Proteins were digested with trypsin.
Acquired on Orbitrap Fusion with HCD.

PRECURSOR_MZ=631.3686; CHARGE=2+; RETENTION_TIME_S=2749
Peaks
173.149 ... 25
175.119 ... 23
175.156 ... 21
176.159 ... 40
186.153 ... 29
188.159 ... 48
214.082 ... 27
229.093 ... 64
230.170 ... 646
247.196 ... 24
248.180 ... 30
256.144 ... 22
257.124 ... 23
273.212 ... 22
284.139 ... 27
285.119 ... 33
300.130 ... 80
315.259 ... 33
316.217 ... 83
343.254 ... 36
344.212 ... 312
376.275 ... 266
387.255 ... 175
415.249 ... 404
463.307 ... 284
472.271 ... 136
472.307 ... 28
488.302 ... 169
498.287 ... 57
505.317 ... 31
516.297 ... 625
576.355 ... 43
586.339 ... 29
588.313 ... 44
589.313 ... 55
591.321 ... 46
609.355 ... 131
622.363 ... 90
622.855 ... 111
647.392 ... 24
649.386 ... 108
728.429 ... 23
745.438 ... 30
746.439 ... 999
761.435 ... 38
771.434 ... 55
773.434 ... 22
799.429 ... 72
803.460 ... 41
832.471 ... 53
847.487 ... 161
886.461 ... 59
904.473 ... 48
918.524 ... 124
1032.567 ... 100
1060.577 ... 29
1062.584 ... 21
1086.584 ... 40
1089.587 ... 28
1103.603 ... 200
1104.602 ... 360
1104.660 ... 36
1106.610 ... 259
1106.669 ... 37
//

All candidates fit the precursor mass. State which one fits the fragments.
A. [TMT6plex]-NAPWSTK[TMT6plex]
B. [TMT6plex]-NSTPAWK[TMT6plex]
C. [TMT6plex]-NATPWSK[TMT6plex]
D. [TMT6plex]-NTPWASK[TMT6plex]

Selected: C, [TMT6plex]-NATPWSK[TMT6plex].

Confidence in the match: 99%
Peak identities: 376.275 y1+; 463.307 y2+; 649.386 y3+; 746.439 y4+; 847.487 y5+; 918.524 y6+; 344.212 b1+; 415.249 b2+; 516.297 b3+; 799.429 b5+; 886.461 b6+; 728.429 y4-H2O+; 498.287 b3-H2O+; 316.217 a1+; 387.255 a2+; 488.302 a3+; 771.434 a5+; 622.363 parent-H2O++; 622.855 parent-NH3++; 256.144 internal PW-CO; 284.139 internal PW; 230.170 cleaved tag